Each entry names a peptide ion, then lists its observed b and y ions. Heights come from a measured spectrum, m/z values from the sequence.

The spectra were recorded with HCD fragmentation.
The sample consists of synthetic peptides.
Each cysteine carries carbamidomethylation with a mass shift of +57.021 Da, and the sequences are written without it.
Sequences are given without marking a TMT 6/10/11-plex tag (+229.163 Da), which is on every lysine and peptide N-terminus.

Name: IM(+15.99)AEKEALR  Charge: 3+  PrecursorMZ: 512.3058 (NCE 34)
175.119, 999 = y1
288.203, 50 = y2
343.254, 200 = b1
359.240, 410 = y3
423.274, 400 = y5++
487.795, 70 = y6++
490.290, 130 = b2
523.314, 180 = y7++
524.317, 280 = b5++
561.327, 60 = b3
588.839, 500 = b6++
596.831, 170 = y8++
624.357, 519 = b7++
680.899, 410 = b8++

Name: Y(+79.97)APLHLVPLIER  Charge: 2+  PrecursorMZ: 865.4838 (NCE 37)
175.119, 749 = y1
304.162, 120 = y2
417.246, 100 = y3
473.200, 669 = b1
502.762, 180 = b6++
544.237, 589 = b2
552.296, 220 = b7++
627.382, 999 = y5
629.388, 60 = y11++
641.290, 100 = b3
657.365, 40 = b9++
754.374, 430 = b4
839.535, 300 = y7
891.433, 410 = b5
976.594, 370 = y8
1004.517, 320 = b6
1089.678, 80 = y9
1103.585, 410 = b7
1186.731, 639 = y10
1257.768, 190 = y11
1555.849, 70 = b11

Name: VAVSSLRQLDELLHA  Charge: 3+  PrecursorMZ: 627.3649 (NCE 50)
227.114, 989 = y2
329.239, 480 = b1
340.198, 90 = y3
400.276, 579 = b2
471.800, 230 = b7++
499.344, 380 = b3
535.830, 60 = b8++
586.376, 250 = b4
592.372, 40 = b9++
649.885, 999 = b10++
673.408, 350 = b5
714.406, 270 = b11++
786.492, 150 = b6
1298.763, 100 = b10

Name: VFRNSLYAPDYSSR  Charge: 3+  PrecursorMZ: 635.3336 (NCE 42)
175.119, 579 = y1
262.151, 130 = y2
316.708, 150 = b3++
329.239, 300 = b1
349.183, 110 = y3
362.667, 70 = y6++
373.729, 70 = b4++
417.245, 140 = b5++
473.787, 140 = b6++
476.307, 160 = b2
512.246, 999 = y4
555.319, 220 = b7++
590.837, 130 = b8++
627.273, 170 = y5
632.408, 20 = b3
696.877, 210 = b10++
724.326, 280 = y6
795.363, 130 = y7
833.483, 20 = b5
865.441, 20 = b13++
946.567, 40 = b6
958.427, 110 = y8
1071.510, 30 = y9
1109.630, 30 = b7
1180.668, 20 = b8
1272.585, 20 = y11

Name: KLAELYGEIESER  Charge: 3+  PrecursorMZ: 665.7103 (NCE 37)
175.119, 420 = y1
294.218, 190 = b1++
304.162, 30 = y2
350.760, 210 = b2++
386.278, 310 = b3++
391.194, 250 = y3
450.800, 999 = b4++
507.342, 539 = b5++
520.236, 80 = y4
587.428, 50 = b1
588.873, 270 = b6++
617.384, 260 = b7++
633.320, 210 = y5
681.905, 729 = b8++
700.512, 20 = b2
738.447, 160 = b9++
762.363, 60 = y6
771.549, 30 = b3
802.969, 160 = b10++
819.384, 390 = y7
846.485, 40 = b11++
900.592, 100 = b4
911.006, 80 = b12++
982.448, 290 = y8
1013.676, 50 = b5
1095.532, 150 = y9
1176.739, 20 = b6
1224.574, 100 = y10
1295.611, 90 = y11
1362.803, 30 = b8
1408.695, 70 = y12

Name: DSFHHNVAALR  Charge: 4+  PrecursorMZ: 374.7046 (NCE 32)
175.119, 799 = y1
180.124, 30 = y3++
285.143, 40 = b5+++
288.203, 260 = y2
323.158, 90 = b6+++
345.197, 50 = b1
358.682, 30 = b4++
359.240, 969 = y3
427.211, 609 = b5++
430.277, 999 = y4
432.229, 100 = b2
484.233, 959 = b6++
529.346, 40 = y5
533.767, 110 = b7++
579.298, 80 = b3
716.357, 829 = b4
780.448, 30 = y7

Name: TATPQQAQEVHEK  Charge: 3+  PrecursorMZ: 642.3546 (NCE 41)
321.692, 270 = y3++
331.218, 80 = b1
371.226, 30 = y4++
376.276, 380 = y1
402.255, 200 = b2
435.748, 20 = y5++
503.303, 999 = b3
505.318, 500 = y2
642.377, 629 = y3
711.881, 20 = y10++
728.414, 340 = b5
741.446, 120 = y4
856.473, 120 = b6
870.488, 80 = y5
927.510, 110 = b7
998.547, 40 = y6
1055.568, 30 = b8
1069.584, 50 = y7
1184.611, 40 = b9
1283.679, 20 = b10

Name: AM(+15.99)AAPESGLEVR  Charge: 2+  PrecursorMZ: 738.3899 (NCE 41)
175.119, 699 = y1
274.187, 999 = y2
301.207, 500 = b1
403.230, 60 = y3
443.735, 10 = y8++
448.243, 120 = b2
516.314, 30 = y4
519.280, 140 = b3
573.336, 120 = y5
590.317, 310 = b4
660.367, 490 = y6
789.410, 40 = y7
816.412, 40 = b6
886.463, 529 = y8
903.444, 10 = b7
957.500, 250 = y9
960.466, 130 = b8
1028.537, 440 = y10
1073.550, 10 = b9
1202.592, 10 = b10